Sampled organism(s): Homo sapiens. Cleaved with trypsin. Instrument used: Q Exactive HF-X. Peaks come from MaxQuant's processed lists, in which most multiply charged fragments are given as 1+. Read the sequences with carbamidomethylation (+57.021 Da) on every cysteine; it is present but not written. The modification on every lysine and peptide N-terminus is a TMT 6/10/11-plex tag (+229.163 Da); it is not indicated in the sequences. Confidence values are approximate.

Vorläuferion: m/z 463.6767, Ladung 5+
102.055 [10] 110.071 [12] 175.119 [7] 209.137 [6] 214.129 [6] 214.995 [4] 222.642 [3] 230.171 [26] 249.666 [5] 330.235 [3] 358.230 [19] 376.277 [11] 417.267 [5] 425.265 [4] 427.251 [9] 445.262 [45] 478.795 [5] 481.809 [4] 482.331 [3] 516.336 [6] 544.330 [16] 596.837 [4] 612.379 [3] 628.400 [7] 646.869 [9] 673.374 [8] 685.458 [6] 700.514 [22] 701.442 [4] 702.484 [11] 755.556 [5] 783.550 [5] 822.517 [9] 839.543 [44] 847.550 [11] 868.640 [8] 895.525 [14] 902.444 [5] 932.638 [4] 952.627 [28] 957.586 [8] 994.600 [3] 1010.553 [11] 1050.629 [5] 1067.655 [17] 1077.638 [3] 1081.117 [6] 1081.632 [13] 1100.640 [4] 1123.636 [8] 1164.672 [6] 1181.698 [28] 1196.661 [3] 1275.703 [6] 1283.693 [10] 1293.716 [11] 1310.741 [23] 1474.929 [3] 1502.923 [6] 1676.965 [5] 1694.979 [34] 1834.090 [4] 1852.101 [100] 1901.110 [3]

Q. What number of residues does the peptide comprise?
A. 14 residues long.

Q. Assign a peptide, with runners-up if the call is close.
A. IKM[+15.9949]IASDSHRPEVK
Estimated confidence: 0.99
Competing matches: n/a

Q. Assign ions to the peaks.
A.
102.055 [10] [imm E] 110.071 [12] [imm H] 175.119 [7] [?] 209.137 [6] [?] 214.129 [6] [?] 214.995 [4] [?] 222.642 [3] [?] 230.171 [26] [tag ion] 249.666 [5] [?] 330.235 [3] [?] 358.230 [19] [?] 376.277 [11] [y1] 417.267 [5] [?] 425.265 [4] [?] 427.251 [9] [?] 445.262 [45] [?] 478.795 [5] [?] 481.809 [4] [?] 482.331 [3] [?] 516.336 [6] [b5²⁺] 544.330 [16] [?] 596.837 [4] [?] 612.379 [3] [?] 628.400 [7] [?] 646.869 [9] [?] 673.374 [8] [?] 685.458 [6] [?] 700.514 [22] [b2] 701.442 [4] [y4] 702.484 [11] [?] 755.556 [5] [?] 783.550 [5] [b3-CH4SO] 822.517 [9] [?] 839.543 [44] [?] 847.550 [11] [b3] 868.640 [8] [?] 895.525 [14] [?] 902.444 [5] [?] 932.638 [4] [?] 952.627 [28] [?] 957.586 [8] [?] 994.600 [3] [y6] 1010.553 [11] [?] 1050.629 [5] [?] 1067.655 [17] [?] 1077.638 [3] [?] 1081.117 [6] [?] 1081.632 [13] [y7] 1100.640 [4] [?] 1123.636 [8] [?] 1164.672 [6] [?] 1181.698 [28] [?] 1196.661 [3] [y8] 1275.703 [6] [?] 1283.693 [10] [y9] 1293.716 [11] [?] 1310.741 [23] [?] 1474.929 [3] [?] 1502.923 [6] [?] 1676.965 [5] [?] 1694.979 [34] [?] 1834.090 [4] [?] 1852.101 [100] [?] 1901.110 [3] [?]

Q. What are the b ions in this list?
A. b2, b3 and b5.

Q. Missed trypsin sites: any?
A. 1, C-terminal to K2.

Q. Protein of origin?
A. Bcl-2-associated transcription factor 1 (BCLAF1, Q9NYF8), residues 535 to 548.

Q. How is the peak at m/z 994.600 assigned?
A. The ion y6 accounts for m/z 994.600: the last 6 residues (HRPEVK), charge 1+.